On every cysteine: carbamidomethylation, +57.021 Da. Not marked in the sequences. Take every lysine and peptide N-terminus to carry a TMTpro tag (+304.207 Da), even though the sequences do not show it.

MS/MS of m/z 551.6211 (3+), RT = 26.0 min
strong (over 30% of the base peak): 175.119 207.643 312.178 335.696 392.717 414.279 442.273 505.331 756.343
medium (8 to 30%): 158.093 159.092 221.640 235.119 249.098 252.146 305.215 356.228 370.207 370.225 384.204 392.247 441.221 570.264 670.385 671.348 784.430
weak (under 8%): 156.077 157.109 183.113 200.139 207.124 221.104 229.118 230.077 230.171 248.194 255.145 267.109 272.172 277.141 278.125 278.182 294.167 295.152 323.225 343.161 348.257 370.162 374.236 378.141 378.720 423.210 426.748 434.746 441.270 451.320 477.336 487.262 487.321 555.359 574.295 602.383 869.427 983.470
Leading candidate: HLDNLWEEHR (0.99)
Modified residues: only the fixed ones
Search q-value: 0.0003
Measured neutral mass: 1651.841 Da
Ion assignments:
y1	175.119
y2	312.178
y3	441.221
y4	570.264
y5	756.343
y6	869.427
y7	983.470
b1	442.273
b1(2+)	221.640
b2	555.359
b2(2+)	278.182
b3	670.385
b3(2+)	335.696
b4	784.430
b4(2+)	392.717
b8(2+)	671.348
y1-H2O	157.109
y1-NH3	158.093
y2-H2O	294.167
y2-NH3	295.152
y3-H2O	423.210
y5-NH3(2+)	370.162
b4-NH3(2+)	384.204
a1	414.279
internal-LD	229.118
internal-DN	230.077
internal-EH-H2O	249.098
internal-EH	267.109
internal-LDN	343.161
W immonium	159.092
intact tag	305.215

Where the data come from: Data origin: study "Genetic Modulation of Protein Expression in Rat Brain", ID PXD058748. Source organism: Rattus norvegicus. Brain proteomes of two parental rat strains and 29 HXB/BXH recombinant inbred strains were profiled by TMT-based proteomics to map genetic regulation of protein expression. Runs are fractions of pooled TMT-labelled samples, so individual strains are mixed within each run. Experimental condition: material: whole brain. Digestion was done with trypsin. Tandem mass spectra were obtained on Orbitrap Fusion by means of HCD fragmentation.